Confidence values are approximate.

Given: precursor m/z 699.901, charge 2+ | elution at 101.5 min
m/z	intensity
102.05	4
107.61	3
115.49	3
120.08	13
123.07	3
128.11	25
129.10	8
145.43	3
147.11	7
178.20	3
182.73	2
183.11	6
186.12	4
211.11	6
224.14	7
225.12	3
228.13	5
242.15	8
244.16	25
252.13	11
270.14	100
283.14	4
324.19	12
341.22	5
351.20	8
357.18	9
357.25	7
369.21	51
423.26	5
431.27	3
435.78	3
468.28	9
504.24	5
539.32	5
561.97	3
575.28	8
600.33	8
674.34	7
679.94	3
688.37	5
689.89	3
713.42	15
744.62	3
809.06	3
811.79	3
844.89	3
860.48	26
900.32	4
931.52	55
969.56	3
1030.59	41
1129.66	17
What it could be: {"[+42.0106]-LNVVAFLNELPK": "99%"}
Modifications: acetylation on the N-terminus | Calculated monoisotopic mass: 1397.7919 Da | Backbone bonds with an ion: 9 of 11 | Protein: Nuclear RNA export factor 1 (NXF1, Q9UBU9) | Protein positions: 460-471 | Taxon: Homo sapiens | Precursor neutral mass: 1397.787 Da
Peak annotations:
  102.05 imm E
  120.08 imm F
  128.11 a1
  129.10 y1-H2O
  147.11 y1
  228.13 int. LN
  242.15 a2
  244.16 y2
  252.13 b2-H2O
  270.14 b2
  341.22 a3
  351.20 b3-H2O
  357.18 int. LNE
  357.25 y3
  369.21 b3
  431.27 int. VAFL
  468.28 b4
  504.24 int. FLNE
  600.33 y5
  713.42 y6
  860.48 y7
  931.52 y8
  1030.59 y9
  1129.66 y10

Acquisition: The specimen is from Homo sapiens. The proteins were cleaved with trypsin. Fragmentation was carried out by HCD.